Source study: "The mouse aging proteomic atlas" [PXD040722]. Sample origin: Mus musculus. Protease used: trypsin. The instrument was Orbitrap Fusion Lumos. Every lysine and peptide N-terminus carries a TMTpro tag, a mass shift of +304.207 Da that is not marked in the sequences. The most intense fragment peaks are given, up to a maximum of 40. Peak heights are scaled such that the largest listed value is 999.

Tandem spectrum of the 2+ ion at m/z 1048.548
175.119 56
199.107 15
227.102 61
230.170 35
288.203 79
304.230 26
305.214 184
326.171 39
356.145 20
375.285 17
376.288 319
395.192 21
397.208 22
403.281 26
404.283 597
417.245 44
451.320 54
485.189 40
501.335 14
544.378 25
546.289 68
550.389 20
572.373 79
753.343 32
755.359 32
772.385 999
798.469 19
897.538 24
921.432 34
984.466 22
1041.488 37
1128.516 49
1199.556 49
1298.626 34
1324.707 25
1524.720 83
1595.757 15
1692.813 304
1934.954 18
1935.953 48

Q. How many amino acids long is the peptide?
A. It contains 17 residues.

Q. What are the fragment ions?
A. y1 +R at 175.119, y2 +I at 288.203, y3 +E at 417.245, y4 +E at 546.289, y6 +PE at 772.385, y8 +PD at 984.466, y9 +G at 1041.488, y10 +S at 1128.516, y11 +A at 1199.556, y12 +V at 1298.626, y14 +PE at 1524.720, y15 +A at 1595.757, y16 +P at 1692.813, b1 +V at 404.283, b2 +P at 501.335, b3 +A at 572.373, b5 +PE at 798.469, b6 +V at 897.538, b11 at 1324.707, y6-NH3 at 755.359, a1 at 376.288, a3 at 544.378, internal PE-CO at 199.107, internal PE at 227.102, internal PEV at 326.171, internal PEE at 356.145, internal PAPE at 395.192, internal APEV at 397.208, internal PEEE at 485.189, cleaved tag at 305.214

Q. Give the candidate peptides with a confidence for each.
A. VPAPEVASGPDPEEEIR
Probability correct: 99%
Competing matches: none close

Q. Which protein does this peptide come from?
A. KN motif and ankyrin repeat domain-containing protein 2 (Kank2, Q8BX02), residues 563 to 579.

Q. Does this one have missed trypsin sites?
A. No.

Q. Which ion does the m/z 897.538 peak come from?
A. m/z 897.538 = b6; the first 6 residues (VPAPEV), charge 1+.

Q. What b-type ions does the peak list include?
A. b1, b2, b3, b5, b6 and b11.